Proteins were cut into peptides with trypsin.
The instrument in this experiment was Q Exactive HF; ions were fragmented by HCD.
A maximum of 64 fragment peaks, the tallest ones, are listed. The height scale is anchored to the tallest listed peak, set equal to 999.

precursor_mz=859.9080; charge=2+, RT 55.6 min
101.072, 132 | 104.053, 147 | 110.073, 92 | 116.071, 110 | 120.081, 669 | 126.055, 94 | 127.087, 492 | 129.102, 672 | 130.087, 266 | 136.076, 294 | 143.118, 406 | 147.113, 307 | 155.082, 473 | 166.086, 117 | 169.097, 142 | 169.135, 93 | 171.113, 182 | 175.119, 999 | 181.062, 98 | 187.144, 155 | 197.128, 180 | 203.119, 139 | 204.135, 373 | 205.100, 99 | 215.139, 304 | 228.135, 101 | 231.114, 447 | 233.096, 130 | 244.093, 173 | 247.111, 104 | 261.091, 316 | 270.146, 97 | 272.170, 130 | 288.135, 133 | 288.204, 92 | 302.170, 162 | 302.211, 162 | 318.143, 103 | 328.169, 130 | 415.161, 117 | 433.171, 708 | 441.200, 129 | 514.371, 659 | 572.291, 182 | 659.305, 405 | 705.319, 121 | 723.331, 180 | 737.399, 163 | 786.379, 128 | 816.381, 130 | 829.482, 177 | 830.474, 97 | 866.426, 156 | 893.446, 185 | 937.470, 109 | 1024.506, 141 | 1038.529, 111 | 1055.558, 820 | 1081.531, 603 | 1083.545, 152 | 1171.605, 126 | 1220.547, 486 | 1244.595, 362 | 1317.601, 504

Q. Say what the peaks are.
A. 175.119 -> y1; 288.204 -> y2; 737.399 -> y6; 937.470 -> y8; 1024.506 -> y9; 1081.531 -> y10; 1244.595 -> y11; 215.139 -> b2; 197.128 -> b2-H2O; 328.169 -> b3-H2O; 187.144 -> a2; 101.072 -> Q immonium; 104.053 -> M immonium; 136.076 -> Y immonium

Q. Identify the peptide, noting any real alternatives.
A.
1. LTMEYGSAETGQYLR: 99%

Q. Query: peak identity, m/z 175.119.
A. The ion y1 accounts for m/z 175.119: the last residue (R), charge 1+.